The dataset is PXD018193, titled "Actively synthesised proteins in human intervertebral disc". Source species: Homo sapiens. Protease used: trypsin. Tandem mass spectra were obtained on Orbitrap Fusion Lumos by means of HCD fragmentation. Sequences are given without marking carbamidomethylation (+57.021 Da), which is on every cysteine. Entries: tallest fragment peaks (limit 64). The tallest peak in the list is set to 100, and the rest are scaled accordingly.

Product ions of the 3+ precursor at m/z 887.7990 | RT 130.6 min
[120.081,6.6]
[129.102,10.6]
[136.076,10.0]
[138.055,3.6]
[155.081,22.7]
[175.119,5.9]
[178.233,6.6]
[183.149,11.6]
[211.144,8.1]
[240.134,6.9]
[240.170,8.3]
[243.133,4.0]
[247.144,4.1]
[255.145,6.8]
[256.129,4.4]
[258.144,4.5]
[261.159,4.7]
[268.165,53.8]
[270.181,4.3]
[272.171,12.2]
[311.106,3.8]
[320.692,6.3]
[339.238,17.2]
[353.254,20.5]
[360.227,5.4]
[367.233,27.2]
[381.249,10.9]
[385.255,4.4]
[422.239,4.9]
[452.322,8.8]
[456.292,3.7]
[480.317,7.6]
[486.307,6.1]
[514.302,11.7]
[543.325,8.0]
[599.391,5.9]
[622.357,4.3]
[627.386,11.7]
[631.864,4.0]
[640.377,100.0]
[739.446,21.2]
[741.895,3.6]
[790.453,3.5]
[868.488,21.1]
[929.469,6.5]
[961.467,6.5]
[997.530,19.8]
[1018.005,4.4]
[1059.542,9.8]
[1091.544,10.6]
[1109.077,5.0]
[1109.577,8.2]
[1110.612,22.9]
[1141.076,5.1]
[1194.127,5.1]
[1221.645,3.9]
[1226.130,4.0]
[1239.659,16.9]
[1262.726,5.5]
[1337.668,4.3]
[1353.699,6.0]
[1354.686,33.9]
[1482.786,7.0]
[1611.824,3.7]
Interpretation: LPGLVFLYM(ox)EKN(deam)Q(deam)LEEVPSALPR, probability 99%
Chemical formula: C122H193N27O37S; Monoisotopic mass: 2660.3771 Da; Precursor mass error: -0.7 ppm; Share of listed intensity explained: 90%; Bonds covered: 20 of 22; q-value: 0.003; Protein's organism: Homo sapiens; Neutral mass: 2660.375 Da; Stretches of unproven order: L1-P2, Y8-M9
Fragment ions: 640.377 y6, 268.165 b3, 1354.686 y12, 367.233 internal PGLV, 1110.612 y10, 155.081 internal PG, 739.446 y7, 868.488 y8, 353.254 a4, 997.530 y9, 1239.659 y11, 272.171 y2, 514.302 internal PGLVF, 627.386 b6, 183.149 a2, 381.249 b4, 1091.544 y18^2, 136.076 imm(Y), 1059.542 y18-CH4SO^2, 452.322 a5, 240.170 a3, 1109.577 y19-CH4SO^2 13C, 211.144 b2, 543.325 y5, 480.317 b5, 1482.786 y13, 240.134 internal EK-H2O, 255.145 y2-NH3, 120.081 imm(F), 929.469 y16-CH4SO^2, 961.467 y16^2, 320.692 y6^2, 599.391 a6, 175.119 y1, 360.227 internal LVF, 1141.076 y19^2, 1194.127 y21-CH4SO^2, 1109.077 y19-CH4SO^2, 261.159 internal FL, 258.144 internal EK, 1018.005 y17^2, 385.255 y3, 256.129 internal PSA, 270.181 internal GLV, 1337.668 y12-NH3, 247.144 internal VF, 1226.130 y21^2, 243.133 internal Q(deam)L, 1221.645 y11-H2O, 311.106 internal YM(ox), 1611.824 y14, 456.292 y4, 741.895 y13^2